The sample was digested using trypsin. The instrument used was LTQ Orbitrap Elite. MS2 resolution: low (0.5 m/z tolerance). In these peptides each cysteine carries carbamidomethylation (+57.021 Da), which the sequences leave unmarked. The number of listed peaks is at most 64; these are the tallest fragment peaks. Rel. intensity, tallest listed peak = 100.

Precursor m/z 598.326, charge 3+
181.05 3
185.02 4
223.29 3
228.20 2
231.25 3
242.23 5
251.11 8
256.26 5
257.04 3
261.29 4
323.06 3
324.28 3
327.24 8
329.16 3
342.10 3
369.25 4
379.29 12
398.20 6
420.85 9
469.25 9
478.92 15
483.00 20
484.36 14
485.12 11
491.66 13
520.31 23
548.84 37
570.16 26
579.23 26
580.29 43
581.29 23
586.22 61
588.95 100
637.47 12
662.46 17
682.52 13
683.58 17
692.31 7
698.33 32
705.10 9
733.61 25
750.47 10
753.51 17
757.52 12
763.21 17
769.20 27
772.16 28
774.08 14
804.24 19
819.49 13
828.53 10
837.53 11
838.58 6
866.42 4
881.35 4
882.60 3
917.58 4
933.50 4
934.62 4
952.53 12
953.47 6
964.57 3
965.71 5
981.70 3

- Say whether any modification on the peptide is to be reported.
  Yes. The peptide carries the following: a heavy SILAC label on R15.

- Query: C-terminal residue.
  R (arginine).

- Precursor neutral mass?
  1791.956 Da, which is the difference m/z − 1.00728 multiplied by 3.

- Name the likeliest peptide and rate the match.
  1. HLEINPDHSIIETLR(+6.02), strong

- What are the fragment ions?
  {"y(1)": 181.05, "y(5)": 637.47, "y(7)": 837.53, "y(13)++": 772.16, "y(14)++": 828.53, "b(2)": 251.11, "y(12)-H2O++": 698.33, "a(2)": 223.29, "b(8)++ or y(8)-H2O++": 478.92, "b(10)++ or a(5)": 579.23, "y(6) or b(13)++": 750.47, "y(7) isotope": 838.58}

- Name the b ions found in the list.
  b2.

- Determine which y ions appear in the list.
  y1, y5, y7, y13 and y14.